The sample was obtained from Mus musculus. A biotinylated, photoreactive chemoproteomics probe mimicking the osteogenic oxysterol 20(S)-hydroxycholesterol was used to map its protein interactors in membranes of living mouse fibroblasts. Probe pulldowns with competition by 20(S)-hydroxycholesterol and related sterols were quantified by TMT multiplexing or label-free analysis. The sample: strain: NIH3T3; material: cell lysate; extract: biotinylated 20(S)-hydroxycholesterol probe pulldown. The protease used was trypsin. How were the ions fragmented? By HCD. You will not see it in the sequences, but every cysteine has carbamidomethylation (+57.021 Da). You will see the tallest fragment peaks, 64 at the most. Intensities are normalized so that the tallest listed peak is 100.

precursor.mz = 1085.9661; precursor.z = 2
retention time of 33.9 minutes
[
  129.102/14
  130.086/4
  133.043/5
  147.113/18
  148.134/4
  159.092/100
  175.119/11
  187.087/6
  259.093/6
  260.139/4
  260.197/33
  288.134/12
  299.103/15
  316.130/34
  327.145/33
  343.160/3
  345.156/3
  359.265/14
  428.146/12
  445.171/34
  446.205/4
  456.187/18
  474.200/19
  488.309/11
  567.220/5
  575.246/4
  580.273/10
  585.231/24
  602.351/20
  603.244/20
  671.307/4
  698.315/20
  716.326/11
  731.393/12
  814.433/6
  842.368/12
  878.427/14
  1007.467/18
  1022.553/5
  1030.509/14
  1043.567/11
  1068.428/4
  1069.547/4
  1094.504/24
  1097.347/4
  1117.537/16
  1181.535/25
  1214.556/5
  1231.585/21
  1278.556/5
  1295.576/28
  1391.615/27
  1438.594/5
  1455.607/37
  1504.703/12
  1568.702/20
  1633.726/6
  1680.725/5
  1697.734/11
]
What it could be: {"GTWEELCNSSEM[Oxidation]ENEVLK": "99%"}
Mods: oxidation on M12
Formula: C89H139N23O36S2
Calculated mass: 2169.9195 Da
Matched intensity: 87%
Bond coverage: 15 of 17
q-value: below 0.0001
Taxon: Mus musculus
Order taken from the database: G1-W3
Ion assignments: 129.102 = y1-H2O | 130.086 = y1-NH3 | 133.043 = immonium C(cam) | 147.113 = y1 | 159.092 = immonium W | 259.093 = internal EE | 260.139 = internal TW-CO | 260.197 = y2 | 288.134 = internal TW | 316.130 = internal WE | 327.145 = b3-H2O | 343.160 = internal NEV | 345.156 = b3 | 359.265 = y3 | 445.171 = internal WEE | 446.205 = a4 | 456.187 = b4-H2O | 474.200 = b4 | 488.309 = y4 | 575.246 = a5 | 585.231 = b5-H2O | 602.351 = y5 | 603.244 = b5 | 698.315 = b6-H2O | 716.326 = b6 | 731.393 = y6 | 814.433 = y7-CH4SO | 878.427 = y7 | 1007.467 = y8 | 1030.509 = y9-CH4SO | 1094.504 = y9 | 1117.537 = y10-CH4SO | 1181.535 = y10 | 1231.585 = y11-CH4SO | 1278.556 = y11-NH3 | 1295.576 = y11 | 1391.615 = y12-CH4SO | 1438.594 = y12-NH3 | 1455.607 = y12 | 1504.703 = y13-CH4SO | 1568.702 = y13 | 1680.725 = y14-NH3 | 1697.734 = y14